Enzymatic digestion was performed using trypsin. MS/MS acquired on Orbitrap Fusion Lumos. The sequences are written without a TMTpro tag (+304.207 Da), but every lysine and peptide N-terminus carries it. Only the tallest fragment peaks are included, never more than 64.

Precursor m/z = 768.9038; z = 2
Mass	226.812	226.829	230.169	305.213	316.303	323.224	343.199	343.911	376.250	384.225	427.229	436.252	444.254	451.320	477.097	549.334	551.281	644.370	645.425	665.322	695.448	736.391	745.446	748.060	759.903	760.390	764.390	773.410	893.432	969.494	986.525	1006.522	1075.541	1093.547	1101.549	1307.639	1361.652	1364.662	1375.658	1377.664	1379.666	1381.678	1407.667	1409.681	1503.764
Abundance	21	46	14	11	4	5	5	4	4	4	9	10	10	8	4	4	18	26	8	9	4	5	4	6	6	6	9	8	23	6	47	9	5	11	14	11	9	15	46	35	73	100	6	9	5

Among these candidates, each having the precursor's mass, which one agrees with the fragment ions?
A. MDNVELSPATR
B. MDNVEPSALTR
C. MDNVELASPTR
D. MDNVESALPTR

A fits best. Matched b and y fragment ions: 12 for A, 9 for B, 10 for C and 9 for D.

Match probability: 99%
What each peak is: cleaved tag at 305.213 | y4-NH3+ at 427.229 | b1+ at 436.252 | y4+ at 444.254 | b2+ at 551.281 | y6+ at 644.370 | b3+ at 665.322 | a4+ at 736.391 | parent-H2O++ at 759.903 | parent-NH3++ at 760.390 | b4+ at 764.390 | y7+ at 773.410 | b5+ at 893.432 | y9-NH3+ at 969.494 | y9+ at 986.525 | b6+ at 1006.522 | b7-H2O+ at 1075.541 | b7+ at 1093.547 | y10+ at 1101.549